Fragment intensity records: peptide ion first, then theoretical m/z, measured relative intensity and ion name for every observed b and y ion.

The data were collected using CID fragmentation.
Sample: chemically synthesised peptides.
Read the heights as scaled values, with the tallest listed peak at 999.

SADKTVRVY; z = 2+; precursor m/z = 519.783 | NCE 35
	(159.076 34) b2
	(182.081 46) y1
	(252.127 2) b5^2
	(268.663 1) y4^2
	(274.103 65) b3
	(281.150 39) y2
	(301.661 8) b6^2
	(319.187 1) y5^2
	(379.711 310) b7^2
	(402.198 73) b4
	(429.246 401) b8^2
	(437.251 179) y3
	(440.748 406) y7^2
	(476.267 73) y8^2
	(503.246 95) b5
	(536.319 356) y4
	(602.314 35) b6
	(637.367 999) y5
	(758.416 58) b7
	(765.462 150) y6
	(857.484 33) b8
	(880.489 115) y7
	(951.526 2) y8

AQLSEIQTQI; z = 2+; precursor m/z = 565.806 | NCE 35
	(200.103 114) b2
	(260.160 65) y2
	(313.187 138) b3
	(361.208 452) y3
	(400.219 122) b4
	(489.267 947) y4
	(529.262 638) b5
	(602.351 595) y5
	(642.346 999) b6
	(731.393 69) y6
	(770.404 676) b7
	(818.425 152) y7
	(871.452 158) b8
	(931.509 36) y8
	(999.511 311) b9

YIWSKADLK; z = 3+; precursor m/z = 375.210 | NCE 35
	(147.113 48) y1
	(188.116 6) y3^2
	(223.634 7) y4^2
	(260.197 490) y2
	(277.155 247) b2
	(287.682 9) y5^2
	(331.198 80) y6^2
	(339.684 33) b5^2
	(424.237 999) y7^2
	(432.716 402) b7^2
	(446.261 52) y4
	(463.234 32) b3
	(480.779 167) y8^2
	(489.258 63) b8^2
	(550.266 9) b4
	(574.356 14) y5
	(661.388 16) y6
	(678.361 5) b5
	(749.398 3) b6
	(847.467 1) y7
	(864.425 5) b7

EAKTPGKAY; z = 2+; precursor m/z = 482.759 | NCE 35
	(182.081 830) y1
	(201.087 155) b2
	(253.118 220) y2
	(264.145 6) b5^2
	(268.147 26) y5^2
	(329.182 58) b3
	(381.213 202) y3
	(382.719 271) y7^2
	(392.222 927) b8^2
	(438.235 124) y4
	(527.282 25) b5
	(535.287 14) y5
	(584.304 81) b6
	(636.335 88) y6
	(712.399 175) b7
	(764.430 489) y7
	(783.436 999) b8
	(835.467 32) y8

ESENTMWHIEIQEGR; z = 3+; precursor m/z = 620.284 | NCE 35
	(175.119 1) y1
	(181.095 3) y3^2
	(217.082 13) b2
	(232.140 70) y2
	(245.124 39) y4^2
	(301.666 93) y5^2
	(346.124 7) b3
	(361.183 139) y3
	(366.188 19) y6^2
	(422.730 52) y7^2
	(460.167 16) b4
	(489.242 316) y4
	(491.259 434) y8^2
	(508.201 23) b8^2
	(561.215 14) b5
	(564.743 22) b9^2
	(584.299 999) y9^2
	(602.326 827) y5
	(629.264 9) b10^2
	(649.819 829) y10^2
	(685.806 29) b11^2
	(692.256 35) b6
	(700.343 581) y11^2
	(731.368 137) y6
	(757.364 390) y12^2
	(821.886 180) y13^2
	(842.867 19) b14^2
	(844.452 55) y7
	(865.402 8) y14^2
	(878.335 10) b7
	(981.511 7) y8
	(1015.394 7) b8
	(1128.478 2) b9
	(1167.591 1) y9
	(1257.521 3) b10
	(1370.604 2) b11

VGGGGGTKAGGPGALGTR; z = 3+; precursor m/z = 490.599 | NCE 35
	(138.587 1) y2^2
	(157.097 73) b2
	(167.098 1) y3^2
	(175.119 8) y1
	(214.119 39) b3
	(223.640 7) y4^2
	(259.158 6) y5^2
	(271.140 38) b4
	(276.167 16) y2
	(328.162 27) b5
	(333.188 243) y3
	(336.195 271) y7^2
	(343.185 5) b9^2
	(364.706 44) y8^2
	(371.696 3) b10^2
	(385.183 19) b6
	(393.217 18) y9^2
	(400.206 17) b11^2
	(428.735 38) y10^2
	(446.272 176) y4
	(448.733 21) b12^2
	(477.244 35) b13^2
	(492.783 1) y11^2
	(512.762 93) b14^2
	(517.309 48) y5
	(543.307 88) y12^2
	(569.304 75) b15^2
	(571.817 182) y13^2
	(574.331 66) y6
	(597.815 8) b16^2
	(600.328 249) y14^2
	(614.326 23) b8
	(628.839 184) y15^2
	(648.339 75) b17^2
	(657.350 867) y16^2
	(671.383 49) y7
	(685.363 11) b9
	(685.860 999) y17^2
	(728.405 14) y8
	(742.384 25) b10
	(785.426 24) y9
	(799.406 85) b11
	(856.464 19) y10
	(896.458 4) b12
	(953.480 2) b13
	(984.559 1) y11
	(1024.517 6) b14
	(1137.601 1) b15
	(1142.628 1) y13
	(1194.623 1) b16

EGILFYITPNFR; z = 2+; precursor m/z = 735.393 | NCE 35
	(300.155 92) b3
	(322.187 9) y2
	(374.211 11) y6^2
	(413.239 61) b4
	(436.230 11) y3
	(455.743 4) y7^2
	(533.283 906) y4
	(560.308 214) b5
	(634.331 975) y5
	(670.872 6) y11^2
	(723.371 260) b6
	(747.415 635) y6
	(836.455 367) b7
	(910.478 999) y7
	(937.503 317) b8
	(1034.556 4) b9
	(1057.547 452) y8
	(1148.599 7) b10
	(1170.631 155) y9
	(1283.715 1) y10
	(1295.667 16) b11
	(1340.736 1) y11

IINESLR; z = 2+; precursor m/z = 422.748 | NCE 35
	(175.119 9) y1
	(227.175 235) b2
	(252.642 1) y4^2
	(288.203 12) y2
	(309.664 13) y5^2
	(341.218 33) b3
	(366.206 16) y6^2
	(375.235 47) y3
	(470.261 22) b4
	(504.278 59) y4
	(557.293 5) b5
	(618.321 999) y5
	(670.377 5) b6
	(731.405 50) y6

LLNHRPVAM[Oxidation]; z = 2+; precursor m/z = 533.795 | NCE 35
	(166.053 44) y1
	(227.175 80) b2
	(237.090 84) y2
	(295.160 4) y5^2
	(317.693 3) b5^2
	(336.159 4) y3
	(341.218 44) b3
	(363.689 106) y6^2
	(366.219 9) b6^2
	(415.753 108) b7^2
	(420.711 999) y7^2
	(433.212 262) y4
	(451.272 349) b8^2
	(477.253 252) y8^2
	(478.277 96) b4
	(589.313 321) y5
	(634.378 253) b5
	(726.372 316) y6
	(731.431 7) b6
	(830.500 89) b7
	(840.414 277) y7
	(901.537 104) b8
	(953.499 4) y8

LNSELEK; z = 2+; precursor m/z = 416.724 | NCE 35
	(147.113 88) y1
	(228.134 338) b2
	(276.155 182) y2
	(303.161 24) y5^2
	(315.166 25) b3
	(360.182 57) y6^2
	(389.239 224) y3
	(444.209 20) b4
	(518.282 121) y4
	(557.293 28) b5
	(605.314 999) y5
	(686.336 66) b6
	(719.357 251) y6

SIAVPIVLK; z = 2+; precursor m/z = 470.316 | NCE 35
	(147.113 3) y1
	(201.123 291) b2
	(260.197 5) y2
	(272.160 100) b3
	(285.205 4) y5^2
	(334.739 2) y6^2
	(359.265 4) y3
	(370.257 6) y7^2
	(371.229 130) b4
	(426.799 10) y8^2
	(472.349 1) y4
	(569.402 257) y5
	(581.366 3) b6
	(668.471 104) y6
	(680.434 5) b7
	(739.508 999) y7
	(793.518 6) b8
	(852.592 1) y8

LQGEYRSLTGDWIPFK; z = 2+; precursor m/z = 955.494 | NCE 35
	(294.181 12) y2
	(299.171 1) b3
	(391.234 357) y3
	(428.214 3) b4
	(482.250 2) y8^2
	(504.318 29) y4
	(524.775 4) b9^2
	(553.285 1) b10^2
	(582.308 2) y10^2
	(591.277 3) b5
	(610.799 7) b11^2
	(660.359 3) y11^2
	(690.397 189) y5
	(703.839 28) b12^2
	(741.891 60) y12^2
	(747.378 13) b6
	(760.381 28) b13^2
	(805.424 12) y6
	(806.412 15) y13^2
	(808.907 8) b14^2
	(834.923 42) y14^2
	(862.446 27) y7
	(882.441 21) b15^2
	(898.952 21) y15^2
	(947.495 51) b8
	(963.493 12) y8
	(1048.542 31) b9
	(1076.578 6) y9
	(1105.564 15) b10
	(1163.609 11) y10
	(1220.591 478) b11
	(1319.711 5) y11
	(1406.670 82) b12
	(1482.774 21) y12
	(1519.754 999) b13
	(1611.817 2) y13
	(1616.807 1) b14
	(1668.838 15) y14
	(1763.875 21) b15

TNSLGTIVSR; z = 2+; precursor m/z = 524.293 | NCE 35
	(175.119 52) y1
	(216.098 330) b2
	(262.151 176) y2
	(288.179 4) y5^2
	(303.130 152) b3
	(361.219 263) y3
	(373.232 7) y7^2
	(416.214 148) b4
	(473.235 39) b5
	(474.303 214) y4
	(574.283 30) b6
	(575.351 191) y5
	(632.373 999) y6
	(687.367 43) b7
	(745.457 253) y7
	(786.436 50) b8
	(832.489 565) y8
	(873.468 25) b9
	(946.532 3) y9

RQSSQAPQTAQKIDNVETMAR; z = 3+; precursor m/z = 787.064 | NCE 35
	(230.119 2) b4^2
	(246.156 11) y2
	(285.167 16) b2
	(294.148 2) b5^2
	(304.147 5) y5^2
	(329.667 6) b6^2
	(372.199 31) b3
	(377.197 25) y3
	(378.193 16) b7^2
	(442.223 25) b8^2
	(459.231 35) b4
	(468.216 19) y8^2
	(478.244 176) y4
	(492.746 60) b9^2
	(528.265 57) b10^2
	(587.290 167) b5
	(588.806 158) y10^2
	(592.294 49) b11^2
	(607.287 243) y5
	(652.835 26) y11^2
	(656.342 49) b12^2
	(658.327 774) b6
	(688.354 104) y12^2
	(706.355 178) y6
	(712.884 517) b13^2
	(738.877 146) y13^2
	(755.379 230) b7
	(770.397 386) b14^2
	(802.907 24) y14^2
	(820.398 450) y7
	(827.419 108) b15^2
	(851.433 254) y15^2
	(876.953 61) b16^2
	(883.438 230) b8
	(886.952 54) y16^2
	(935.425 863) y8
	(941.474 115) b17^2
	(950.981 13) y17^2
	(984.486 135) b9
	(991.998 16) b18^2
	(994.497 20) y18^2
	(1048.509 999) y9
	(1055.523 313) b10
	(1057.518 81) b19^2
	(1093.037 77) b20^2
	(1102.042 77) y20^2
	(1176.604 303) y10
	(1183.581 358) b11
	(1304.663 145) y11
	(1311.676 46) b12
	(1375.700 59) y12
	(1424.760 3) b13
	(1476.748 24) y13
	(1604.806 5) y14
	(1701.859 1) y15
	(1772.896 1) y16